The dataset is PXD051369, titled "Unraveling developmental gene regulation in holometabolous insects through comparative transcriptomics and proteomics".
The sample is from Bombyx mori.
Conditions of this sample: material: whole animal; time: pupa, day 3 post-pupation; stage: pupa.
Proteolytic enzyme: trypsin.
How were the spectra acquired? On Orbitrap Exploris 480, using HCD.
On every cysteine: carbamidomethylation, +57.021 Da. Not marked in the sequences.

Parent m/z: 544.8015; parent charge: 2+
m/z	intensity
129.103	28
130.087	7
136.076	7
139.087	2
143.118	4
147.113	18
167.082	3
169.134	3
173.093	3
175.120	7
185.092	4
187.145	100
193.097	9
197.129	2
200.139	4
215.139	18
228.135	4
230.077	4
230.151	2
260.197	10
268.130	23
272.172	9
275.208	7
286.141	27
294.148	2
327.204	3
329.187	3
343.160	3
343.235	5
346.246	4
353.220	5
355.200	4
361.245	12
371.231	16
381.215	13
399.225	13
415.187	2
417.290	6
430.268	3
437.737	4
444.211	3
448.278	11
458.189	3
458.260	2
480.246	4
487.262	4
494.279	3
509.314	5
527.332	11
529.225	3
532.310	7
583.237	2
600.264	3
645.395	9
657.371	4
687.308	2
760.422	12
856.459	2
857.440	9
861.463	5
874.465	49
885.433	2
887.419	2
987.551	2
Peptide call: TLNDLDAAKK
Estimated confidence: 99%
PTMs: none
Chemical formula: C46H81N13O17
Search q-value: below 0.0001
Observed mass: 1087.588 Da
Order not fixed by the main ion series: D6-A7
Peak annotations:
129.103	28	y1-H2O
130.087	7	y1-NH3
136.076	7	n/a
139.087	2	n/a
143.118	4	n/a
147.113	18	y1
167.082	3	n/a
169.134	3	n/a
173.093	3	n/a
175.120	7	n/a
185.092	4	n/a
187.145	100	a2
193.097	9	n/a
197.129	2	b2-H2O
200.139	4	AK internal
215.139	18	b2
228.135	4	LN internal
230.077	4	ND internal
230.151	2	n/a
260.197	10	n/a
268.130	23	n/a
272.172	9	n/a
275.208	7	y2
286.141	27	n/a
294.148	2	n/a
327.204	3	n/a
329.187	3	b3
343.160	3	LND internal
343.235	5	n/a
346.246	4	y3
353.220	5	n/a
355.200	4	n/a
361.245	12	n/a
371.231	16	n/a
381.215	13	n/a
399.225	13	n/a
415.187	2	DLDA internal
417.290	6	n/a
430.268	3	n/a
437.737	4	y8++
444.211	3	b4
448.278	11	n/a
458.189	3	NDLD internal
458.260	2	n/a
480.246	4	n/a
487.262	4	n/a
494.279	3	y9++
509.314	5	n/a
527.332	11	n/a
529.225	3	n/a
532.310	7	y5
583.237	2	n/a
600.264	3	n/a
645.395	9	y6
657.371	4	n/a
687.308	2	n/a
760.422	12	y7
856.459	2	y8-H2O
857.440	9	y8-NH3
861.463	5	n/a
874.465	49	y8
885.433	2	n/a
887.419	2	n/a
987.551	2	y9